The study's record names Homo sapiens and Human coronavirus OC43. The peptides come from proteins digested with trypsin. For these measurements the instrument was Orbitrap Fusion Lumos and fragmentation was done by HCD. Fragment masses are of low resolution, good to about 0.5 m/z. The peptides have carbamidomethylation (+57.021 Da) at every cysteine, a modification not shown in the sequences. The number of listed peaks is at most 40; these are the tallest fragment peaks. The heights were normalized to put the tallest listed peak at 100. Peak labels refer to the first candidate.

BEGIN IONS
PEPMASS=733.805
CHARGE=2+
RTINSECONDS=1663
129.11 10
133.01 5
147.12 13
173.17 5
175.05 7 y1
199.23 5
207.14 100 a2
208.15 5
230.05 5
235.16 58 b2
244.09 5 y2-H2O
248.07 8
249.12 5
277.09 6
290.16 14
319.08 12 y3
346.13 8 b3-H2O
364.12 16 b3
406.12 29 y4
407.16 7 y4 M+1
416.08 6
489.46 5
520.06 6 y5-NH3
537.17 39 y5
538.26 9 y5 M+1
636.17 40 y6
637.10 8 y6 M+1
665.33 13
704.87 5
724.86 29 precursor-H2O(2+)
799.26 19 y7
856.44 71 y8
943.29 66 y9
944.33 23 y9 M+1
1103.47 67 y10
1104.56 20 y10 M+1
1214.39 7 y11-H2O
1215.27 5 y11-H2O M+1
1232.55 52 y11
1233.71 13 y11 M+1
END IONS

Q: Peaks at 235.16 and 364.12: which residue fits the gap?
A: The difference is 128.96, which corresponds to glutamate (E), residue mass 129.04.

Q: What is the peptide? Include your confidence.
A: SFECSGYVMSGSR
Probability: 0.99
Other possibilities: none in contention

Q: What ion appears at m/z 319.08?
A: Ion: y3. m/z: 319.08. Corresponds to the last 3 residues (GSR), charge 1+.

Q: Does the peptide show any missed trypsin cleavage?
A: Zero missed sites.

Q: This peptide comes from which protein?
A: NKAP-like protein (NKAPL, Q5M9Q1, Homo sapiens), residues 333 to 345; number of other genes with the same peptide: 1.